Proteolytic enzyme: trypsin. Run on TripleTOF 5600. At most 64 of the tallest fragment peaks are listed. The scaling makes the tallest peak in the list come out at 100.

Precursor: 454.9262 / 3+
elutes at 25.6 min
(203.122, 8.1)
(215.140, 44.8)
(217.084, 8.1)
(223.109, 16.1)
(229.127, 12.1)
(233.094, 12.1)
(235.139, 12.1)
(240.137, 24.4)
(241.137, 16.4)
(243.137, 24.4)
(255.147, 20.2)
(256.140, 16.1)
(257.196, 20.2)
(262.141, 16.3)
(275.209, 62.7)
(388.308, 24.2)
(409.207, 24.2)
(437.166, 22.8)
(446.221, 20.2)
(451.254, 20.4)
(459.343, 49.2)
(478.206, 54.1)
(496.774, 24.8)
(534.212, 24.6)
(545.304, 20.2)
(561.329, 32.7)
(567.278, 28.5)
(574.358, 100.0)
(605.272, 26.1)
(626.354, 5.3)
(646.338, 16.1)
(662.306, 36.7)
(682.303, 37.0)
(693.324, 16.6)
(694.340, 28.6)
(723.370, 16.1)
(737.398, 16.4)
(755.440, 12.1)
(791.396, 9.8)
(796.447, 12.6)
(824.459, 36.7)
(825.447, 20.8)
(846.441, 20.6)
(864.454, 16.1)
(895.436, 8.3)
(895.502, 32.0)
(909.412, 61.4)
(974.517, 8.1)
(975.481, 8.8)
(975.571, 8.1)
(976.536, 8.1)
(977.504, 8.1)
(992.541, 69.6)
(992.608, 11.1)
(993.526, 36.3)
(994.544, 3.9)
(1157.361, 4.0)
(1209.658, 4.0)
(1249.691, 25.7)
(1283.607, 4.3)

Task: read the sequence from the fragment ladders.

The precursor is at m/z 454.9262, its charge is 3+, and its neutral mass is 1361.757 Da.

y ions read from the C-terminal end; the starting point is water plus a proton (19.018):
y2 275.209: +256.191 = perhaps K + K
y ion 574.358: +299.149 = possibly L/I + W
y ion 824.459: +250.101 = possibly S + Y
y ion 895.502: +71.043 = A
y ion 992.541: +97.039 = P
y ion 1249.691: +257.150 = possibly E + K, or R + T
How far from the last y ion to MH+? 113.07 = L/I

From a start of one proton (1.007), the b ions read from the N-terminal end:
b2 243.137: +242.130 = possibly E + L/I, or K + N
b ion 626.354: +383.217 = a gap that this step does not resolve
b ion 975.481: +349.127 = possibly W + Y
Difference between MH+ less water and the last b ion: 369.27 = a gap that this step does not resolve

From b 243.137, y 1249.691 and the neutral mass: 129.06 = E
From b 243.137, y 992.541 and the neutral mass: 128.09 = K
From b 626.354, y 824.459 and the neutral mass: 87.04 = S
From b 626.354, y 574.358 and the neutral mass: 163.06 = Y
From b 975.481, y 574.358 and the neutral mass: 186.07 = possibly W, or A + D, or E + G
From b 975.481, y 275.209 and the neutral mass: 113.08 = L/I

Result: LEKPASY{186.07}L{256.191}, incomplete where a mass is shown. Read L as L or I.

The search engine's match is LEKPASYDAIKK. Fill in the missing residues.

DA weighs 186.064, for the gap of 186.07.
KK weighs 256.190, for the gap of 256.191.
Total: 1361.755 Da calculated, 1361.757 Da from the precursor.

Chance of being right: 0.99
Labelled peaks: 215.140: a2, 243.137: b2, 257.196: y2-H2O, 275.209: y2, 437.166: ASYD internal, 451.254: b4-NH3, 496.774: y9^2, 574.358: y5, 626.354: b6, 824.459: y7, 895.502: y8, 974.517: y9-H2O, 975.481: b9, 992.541: y9, 1249.691: y11